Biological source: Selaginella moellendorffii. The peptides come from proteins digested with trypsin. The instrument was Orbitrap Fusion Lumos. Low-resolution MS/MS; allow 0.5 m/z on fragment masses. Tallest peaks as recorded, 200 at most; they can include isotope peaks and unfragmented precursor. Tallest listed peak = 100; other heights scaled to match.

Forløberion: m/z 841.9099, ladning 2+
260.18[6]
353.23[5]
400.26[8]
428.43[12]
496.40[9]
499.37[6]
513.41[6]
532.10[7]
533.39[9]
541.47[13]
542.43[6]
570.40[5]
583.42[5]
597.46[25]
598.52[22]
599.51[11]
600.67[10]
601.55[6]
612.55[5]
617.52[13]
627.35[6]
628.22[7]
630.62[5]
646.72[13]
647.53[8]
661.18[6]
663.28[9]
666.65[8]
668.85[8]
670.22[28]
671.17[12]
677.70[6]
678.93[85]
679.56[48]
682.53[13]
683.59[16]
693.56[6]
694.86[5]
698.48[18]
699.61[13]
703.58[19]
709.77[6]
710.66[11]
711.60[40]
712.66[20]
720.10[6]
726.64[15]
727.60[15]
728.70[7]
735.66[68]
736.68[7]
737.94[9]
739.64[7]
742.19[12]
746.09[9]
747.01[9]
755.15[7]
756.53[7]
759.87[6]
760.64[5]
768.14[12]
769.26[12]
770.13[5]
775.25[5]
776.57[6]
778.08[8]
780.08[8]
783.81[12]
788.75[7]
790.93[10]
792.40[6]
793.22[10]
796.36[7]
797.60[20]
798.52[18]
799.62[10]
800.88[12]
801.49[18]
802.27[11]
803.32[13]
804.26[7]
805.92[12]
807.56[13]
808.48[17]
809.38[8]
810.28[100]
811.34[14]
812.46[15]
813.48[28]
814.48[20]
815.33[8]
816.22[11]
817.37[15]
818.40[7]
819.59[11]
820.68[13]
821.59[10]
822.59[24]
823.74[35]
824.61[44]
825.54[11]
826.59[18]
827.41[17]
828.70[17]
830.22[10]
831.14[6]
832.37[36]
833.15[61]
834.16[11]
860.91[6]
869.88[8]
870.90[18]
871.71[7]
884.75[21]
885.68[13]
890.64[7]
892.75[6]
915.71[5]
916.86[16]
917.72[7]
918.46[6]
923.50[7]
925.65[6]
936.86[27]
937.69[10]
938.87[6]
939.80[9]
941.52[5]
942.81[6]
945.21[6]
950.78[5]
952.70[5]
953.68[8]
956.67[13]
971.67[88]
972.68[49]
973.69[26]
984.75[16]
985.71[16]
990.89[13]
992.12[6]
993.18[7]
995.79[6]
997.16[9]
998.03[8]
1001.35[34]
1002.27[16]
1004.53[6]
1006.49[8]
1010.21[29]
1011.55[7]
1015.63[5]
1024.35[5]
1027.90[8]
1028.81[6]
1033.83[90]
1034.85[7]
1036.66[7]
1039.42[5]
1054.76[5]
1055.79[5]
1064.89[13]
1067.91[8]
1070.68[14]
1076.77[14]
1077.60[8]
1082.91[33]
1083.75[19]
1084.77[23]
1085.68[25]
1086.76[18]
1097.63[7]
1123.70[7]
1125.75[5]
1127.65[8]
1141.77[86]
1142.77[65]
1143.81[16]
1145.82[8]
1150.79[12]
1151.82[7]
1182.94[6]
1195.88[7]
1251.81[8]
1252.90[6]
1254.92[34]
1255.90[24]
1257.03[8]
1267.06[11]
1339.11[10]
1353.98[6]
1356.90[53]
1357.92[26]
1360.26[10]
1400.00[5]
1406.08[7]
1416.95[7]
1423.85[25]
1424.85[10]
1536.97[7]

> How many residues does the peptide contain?
16 residues long.

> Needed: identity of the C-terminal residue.
That is lysine (K).

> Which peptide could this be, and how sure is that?
- VNLPNGDM(+15.99)VGHTGDLK: 0.98

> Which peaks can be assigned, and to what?
ion	m/z
y5	533.39
y7	727.60
y8	826.59
y11	1145.82
y13	1356.90
y13 2+	678.93
y14 2+	735.66
b9	956.67
b11	1150.79
b12	1251.81
b14	1423.85
b15	1536.97
b7-NH3	693.56
a7	682.53
p-H2O 2+	833.15
y7 13C	728.70
b11 13C	1151.82
b12 13C	1252.90
y13 13C	1357.92
b14 13C	1424.85

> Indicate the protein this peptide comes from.
phosphoglycerate mutase (2,3-diphosphoglycerate-independent) (SELMODRAFT_98756, D8RPK5), residues 425 to 440; number of other genes with the same peptide: 1.

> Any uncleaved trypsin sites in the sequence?
None were missed.

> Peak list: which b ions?
b9, b11, b12, b14 and b15.